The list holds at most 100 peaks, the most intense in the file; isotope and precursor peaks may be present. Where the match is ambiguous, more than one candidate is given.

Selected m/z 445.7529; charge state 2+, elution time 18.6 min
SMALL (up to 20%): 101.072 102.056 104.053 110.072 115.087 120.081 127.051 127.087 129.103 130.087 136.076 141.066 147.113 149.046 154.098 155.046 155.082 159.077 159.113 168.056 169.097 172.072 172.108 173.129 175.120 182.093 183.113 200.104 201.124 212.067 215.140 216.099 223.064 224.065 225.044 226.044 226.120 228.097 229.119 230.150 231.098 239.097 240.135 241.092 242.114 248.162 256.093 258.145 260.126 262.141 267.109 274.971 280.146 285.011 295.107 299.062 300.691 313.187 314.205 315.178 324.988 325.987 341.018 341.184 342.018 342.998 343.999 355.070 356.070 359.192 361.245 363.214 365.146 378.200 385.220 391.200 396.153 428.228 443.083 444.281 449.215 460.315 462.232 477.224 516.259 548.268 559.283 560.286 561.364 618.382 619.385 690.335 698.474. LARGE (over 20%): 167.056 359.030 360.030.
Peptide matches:
1. GNTGTVITK [firm, 99%]
PTMs: none
Molecular formula: C37H67N11O14
Cleavages seen: 7 of 8
Protein: Carbamate kinase (yqeA, A0A0B7GV03)
Observed mass: 889.491 Da
Residues whose order the peaks leave open: G1-N2
Labelled peaks:
y(1): 147.113
y(2): 248.162
y(3): 361.245
y(4): 460.315
y(5): 561.364
y(6): 618.382
b(2): 172.072
y(1)-H2O: 129.103
y(1)-NH3: 130.087
y(2)-H2O: 230.150
y(6)-H2O(2+): 300.691
b(2)-NH3: 155.046
b(3)-NH3: 256.093
y(6) 13C: 619.385

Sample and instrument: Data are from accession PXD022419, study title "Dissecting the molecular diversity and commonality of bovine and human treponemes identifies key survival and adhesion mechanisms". Recorded for this sample: material: cell pellet. Cleavage enzyme: trypsin. MS/MS acquired on Q Exactive.